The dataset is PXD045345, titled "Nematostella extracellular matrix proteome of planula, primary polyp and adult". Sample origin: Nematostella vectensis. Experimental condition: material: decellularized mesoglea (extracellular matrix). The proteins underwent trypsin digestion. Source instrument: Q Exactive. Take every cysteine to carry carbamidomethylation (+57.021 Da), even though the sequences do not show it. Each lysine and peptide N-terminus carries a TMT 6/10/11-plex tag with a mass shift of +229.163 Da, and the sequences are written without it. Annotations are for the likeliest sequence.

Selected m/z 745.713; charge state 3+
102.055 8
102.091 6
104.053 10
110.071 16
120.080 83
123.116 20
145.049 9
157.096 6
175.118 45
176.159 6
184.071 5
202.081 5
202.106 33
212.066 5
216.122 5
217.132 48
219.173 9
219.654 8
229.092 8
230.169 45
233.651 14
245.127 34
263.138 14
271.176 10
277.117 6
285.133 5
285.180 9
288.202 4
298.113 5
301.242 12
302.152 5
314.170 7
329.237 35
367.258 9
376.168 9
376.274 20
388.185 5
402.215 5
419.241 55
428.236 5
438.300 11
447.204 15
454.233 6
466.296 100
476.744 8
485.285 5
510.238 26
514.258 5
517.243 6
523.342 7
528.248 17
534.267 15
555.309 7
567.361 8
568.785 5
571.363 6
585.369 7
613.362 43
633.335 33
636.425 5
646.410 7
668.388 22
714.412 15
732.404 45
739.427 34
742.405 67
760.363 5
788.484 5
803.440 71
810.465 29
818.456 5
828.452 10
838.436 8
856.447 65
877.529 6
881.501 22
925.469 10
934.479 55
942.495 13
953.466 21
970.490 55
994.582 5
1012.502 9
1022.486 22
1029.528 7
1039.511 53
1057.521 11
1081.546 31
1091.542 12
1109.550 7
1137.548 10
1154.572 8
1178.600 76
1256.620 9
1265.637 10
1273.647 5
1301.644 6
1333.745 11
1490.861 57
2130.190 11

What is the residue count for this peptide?
17 residues long.

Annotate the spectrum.
466.30,b2
120.08,imm F
1178.60,y10
803.44,y7
742.41,b4
856.45,b5
419.24,y3
970.49,b6
934.48,y8
1039.51,b7-H2O
217.13,int PF-CO
732.40,y6
175.12,y1
230.17,cleaved tag
613.36,b3
329.24,b1
245.13,int PF
633.34,y5
1081.55,y9
1022.49,b16-NH3 2+
953.47,b6-NH3
110.07,imm H
714.41,a4
534.27,y4
447.20,int PFMA
233.65,b2 2+
942.50,a6
301.24,a1
438.30,a2
1057.52,b7
1137.55,b8-NH3
828.45,a5
271.18,y2-NH3
104.05,imm M
1265.64,y11
376.17,int PFM
1154.57,b8
102.06,imm E
229.09,int NN
476.74,b6-H2O 2+
838.44,b5-H2O
314.17,int VVD
585.37,a3
1029.53,a7
1301.64,b9
277.12,int FE
517.24,y4-NH3
1273.65,a9
402.22,y3-NH3
285.13,int HF
202.08,int NS
184.07,int NS-H2O
302.15,int MAV
568.79,b8-H2O 2+
288.20,y2

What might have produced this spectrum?
VHFENNSPFMAVVDMLR
Estimated confidence: 0.99

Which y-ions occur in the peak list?
y1, y2, y3, y4, y5, y6, y7, y8, y9, y10 and y11.